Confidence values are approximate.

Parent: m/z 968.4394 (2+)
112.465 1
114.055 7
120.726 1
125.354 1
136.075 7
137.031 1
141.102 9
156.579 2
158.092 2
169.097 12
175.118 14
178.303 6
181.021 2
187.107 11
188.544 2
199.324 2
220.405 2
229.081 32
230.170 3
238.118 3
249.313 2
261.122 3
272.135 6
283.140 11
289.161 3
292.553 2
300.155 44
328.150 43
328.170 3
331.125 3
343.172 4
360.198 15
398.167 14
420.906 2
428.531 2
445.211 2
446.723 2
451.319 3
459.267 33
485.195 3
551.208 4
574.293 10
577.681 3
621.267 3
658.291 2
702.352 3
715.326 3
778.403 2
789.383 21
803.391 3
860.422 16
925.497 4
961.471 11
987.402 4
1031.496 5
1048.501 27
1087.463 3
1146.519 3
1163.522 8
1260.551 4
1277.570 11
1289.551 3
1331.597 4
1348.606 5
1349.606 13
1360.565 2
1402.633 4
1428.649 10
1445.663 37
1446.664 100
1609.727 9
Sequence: (ac)-ADVYPANDSTASQDVANR
Probability correct: 99%
Lower-ranked matches: n/a
Modified residues: acetylation on the N-terminus
Elemental formula: C79H122N24O33
Theoretical neutral mass: 1934.8606 Da
Error: +1.9 ppm
Intensity explained: 63%
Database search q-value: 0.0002
Measured neutral mass: 1934.864 Da
Order not shown by the fragments: none
Peak labels: {"114.055": "b1", "136.075": "immonium Y", "141.102": "internal-PA-CO", "158.092": "y1-NH3", "169.097": "internal-PA", "175.118": "y1", "229.081": "b2", "261.122": "internal-YP", "272.135": "y2-NH3", "283.140": "internal-PAN", "289.161": "y2", "300.155": "a3", "328.150": "b3", "331.125": "internal-SQD", "343.172": "y3-NH3", "360.198": "y3", "398.167": "internal-PAND", "459.267": "y4", "485.195": "internal-PANDS", "574.293": "y5", "702.352": "y6", "789.383": "y7", "860.422": "y8", "961.471": "y9", "1048.501": "y10", "1163.522": "y11", "1260.551": "y12-NH3", "1277.570": "y12", "1348.606": "y13", "1445.663": "y14"}

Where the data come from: Material from Mus musculus was analysed. Recorded for this sample: strain: C57BL/6J; genotype: wild type; mixed in run: ages 6, 15, 24 and 30 months. The protease here was trypsin. Source instrument: Orbitrap Fusion Lumos.